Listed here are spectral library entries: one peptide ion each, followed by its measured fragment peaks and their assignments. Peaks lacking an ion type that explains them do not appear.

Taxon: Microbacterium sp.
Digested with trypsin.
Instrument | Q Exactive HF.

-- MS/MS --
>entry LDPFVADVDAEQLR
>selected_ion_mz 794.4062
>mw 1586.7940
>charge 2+
m/z	Height	annotation
120.081	405	Imm-F
175.119	285	y1
201.124	146	a2
229.119	85	b2
288.201	47	y2
326.170	63	b3
344.197	457	internal PFV
360.156	220	internal DPF
416.259	80	y3
445.246	64	a4
459.222	44	internal DPFV
473.240	59	b4
530.263	75	internal PFVAD
545.306	75	y4
572.309	168	b5
616.340	243	y5
731.368	286	y6
830.443	275	y7
831.445	285	y7 13C
945.464	446	y8
1016.496	999	y9
1115.566	363	y10
Confidence: secure

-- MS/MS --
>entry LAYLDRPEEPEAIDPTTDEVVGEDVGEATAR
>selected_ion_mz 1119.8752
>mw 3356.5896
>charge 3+
m/z	Height	annotation
245.078	22	internal DE
246.157	89	y2
298.141	111	internal PEA
300.158	69	internal AID
346.125	27	internal TDE
347.204	70	y3
348.194	41	b3
415.184	210	internal DPTT
418.242	158	y4
526.251	114	internal PEAID
547.288	32	y5
604.306	243	y6
643.295	108	internal PTTDEV
703.375	226	y7
732.402	93	b6
818.396	182	y8
947.440	154	y9
958.504	37	b8
987.458	30	y19(2+)
1004.464	999	y10
1087.545	293	b9
1103.533	611	y11
1202.600	173	y12
1313.651	135	b11
1314.626	145	y13-NH3
1331.646	88	y13
1384.687	144	b12
1428.670	26	y14-H2O
1446.680	118	y14
1469.761	89	a13
1497.767	253	b13
1547.721	40	y15
1595.753	25	b14-NH3
1612.787	442	b14
1613.787	617	y30-H2O(2+)
1745.834	176	y17
1860.852	62	y18
Confidence: secure

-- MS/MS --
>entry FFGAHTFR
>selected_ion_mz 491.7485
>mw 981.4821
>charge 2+
m/z	Height	annotation
74.061	13	Imm-T
110.071	110	Imm-H
120.081	999	Imm-F
158.092	15	y1-NH3
175.119	96	y1
205.097	19	internal FG
266.126	16	internal GAH
267.149	273	a2
295.145	39	b2
322.187	15	y2
352.166	65	b3
367.175	19	internal GAHT
423.236	67	y3
560.295	86	y4
631.331	38	y5
688.352	322	y6
835.419	89	y7
Confidence: secure